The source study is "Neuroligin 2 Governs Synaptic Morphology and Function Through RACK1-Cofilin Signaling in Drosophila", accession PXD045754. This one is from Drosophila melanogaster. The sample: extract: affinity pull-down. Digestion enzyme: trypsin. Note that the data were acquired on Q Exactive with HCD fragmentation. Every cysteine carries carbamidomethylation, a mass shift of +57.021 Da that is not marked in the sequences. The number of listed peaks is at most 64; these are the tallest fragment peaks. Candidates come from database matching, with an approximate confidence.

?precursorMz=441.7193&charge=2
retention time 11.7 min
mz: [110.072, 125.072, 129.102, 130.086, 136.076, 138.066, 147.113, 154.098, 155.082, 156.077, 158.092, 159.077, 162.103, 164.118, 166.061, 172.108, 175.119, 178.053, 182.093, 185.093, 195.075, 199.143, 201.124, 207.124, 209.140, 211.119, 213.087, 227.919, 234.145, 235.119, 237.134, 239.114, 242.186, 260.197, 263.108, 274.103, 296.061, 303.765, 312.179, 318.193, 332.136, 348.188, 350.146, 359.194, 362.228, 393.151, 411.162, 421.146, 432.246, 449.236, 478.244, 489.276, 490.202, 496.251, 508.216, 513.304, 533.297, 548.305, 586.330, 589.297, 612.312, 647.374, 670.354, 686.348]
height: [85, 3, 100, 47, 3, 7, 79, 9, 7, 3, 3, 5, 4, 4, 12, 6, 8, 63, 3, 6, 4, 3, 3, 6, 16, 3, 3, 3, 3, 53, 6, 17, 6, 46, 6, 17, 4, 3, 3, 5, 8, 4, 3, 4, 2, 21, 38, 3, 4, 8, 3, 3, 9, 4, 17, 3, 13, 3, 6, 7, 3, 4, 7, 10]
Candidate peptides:
1. DPHTGDIK	99%
Calculated monoisotopic mass: 881.4243 Da
Mass error: -0.3 ppm
Explained intensity: 58%
Bonds covered: 6 of 7
Precursor neutral mass: 881.424 Da
Annotated peaks: 110.072 H immonium; 129.102 y1-H2O; 130.086 y1-NH3; 147.113 y1; 185.093 a2; 195.075 b2-H2O; 213.087 b2; 242.186 y2-H2O; 260.197 y2; 274.103 internal-TGD; 332.136 b3-H2O; 350.146 b3; 411.162 internal-HTGD; 432.246 y4; 490.202 b5-H2O; 508.216 b5; 533.297 y5; 670.354 y6